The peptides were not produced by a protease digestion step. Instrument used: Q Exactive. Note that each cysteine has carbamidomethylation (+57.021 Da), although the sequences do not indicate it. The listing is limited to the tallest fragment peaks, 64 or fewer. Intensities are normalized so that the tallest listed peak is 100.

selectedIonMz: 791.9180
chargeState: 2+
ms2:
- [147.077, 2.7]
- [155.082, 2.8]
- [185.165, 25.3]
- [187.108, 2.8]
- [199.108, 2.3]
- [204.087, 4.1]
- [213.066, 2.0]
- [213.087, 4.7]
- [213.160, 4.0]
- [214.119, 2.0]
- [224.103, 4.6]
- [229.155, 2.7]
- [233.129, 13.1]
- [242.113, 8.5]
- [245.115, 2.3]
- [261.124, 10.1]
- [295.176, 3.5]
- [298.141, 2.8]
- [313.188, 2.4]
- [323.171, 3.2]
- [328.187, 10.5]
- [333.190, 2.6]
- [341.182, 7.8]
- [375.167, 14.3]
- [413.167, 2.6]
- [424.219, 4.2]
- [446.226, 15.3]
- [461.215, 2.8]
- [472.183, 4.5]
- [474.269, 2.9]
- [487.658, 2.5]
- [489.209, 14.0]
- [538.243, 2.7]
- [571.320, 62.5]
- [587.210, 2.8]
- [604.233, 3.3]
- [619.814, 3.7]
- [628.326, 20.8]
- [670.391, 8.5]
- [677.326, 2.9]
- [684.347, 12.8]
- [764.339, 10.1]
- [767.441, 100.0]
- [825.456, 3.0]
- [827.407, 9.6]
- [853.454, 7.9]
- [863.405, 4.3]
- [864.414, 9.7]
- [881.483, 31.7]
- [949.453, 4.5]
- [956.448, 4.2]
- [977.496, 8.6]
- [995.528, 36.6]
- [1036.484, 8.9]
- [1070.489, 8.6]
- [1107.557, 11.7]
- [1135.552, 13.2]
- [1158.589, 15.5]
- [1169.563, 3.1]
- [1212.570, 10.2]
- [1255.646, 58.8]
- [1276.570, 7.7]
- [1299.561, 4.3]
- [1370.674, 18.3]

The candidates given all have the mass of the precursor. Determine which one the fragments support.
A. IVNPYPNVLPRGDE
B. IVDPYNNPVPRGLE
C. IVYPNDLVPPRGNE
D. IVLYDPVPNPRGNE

(B)

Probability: 99%
Peak labels:
- a2, 185.165
- internal-DP, 213.087
- b2, 213.160
- internal-PY-CO, 233.129
- internal-PY, 261.124
- b3, 328.187
- internal-PYN, 375.167
- y4, 474.269
- internal-PYNN, 489.209
- y5, 571.320
- y11-NH3(2+), 619.814
- y11(2+), 628.326
- y6, 670.391
- y12-NH3(2+), 677.326
- y7, 767.441
- y8, 881.483
- y9, 995.528
- y10, 1158.589
- y11, 1255.646
- y12, 1370.674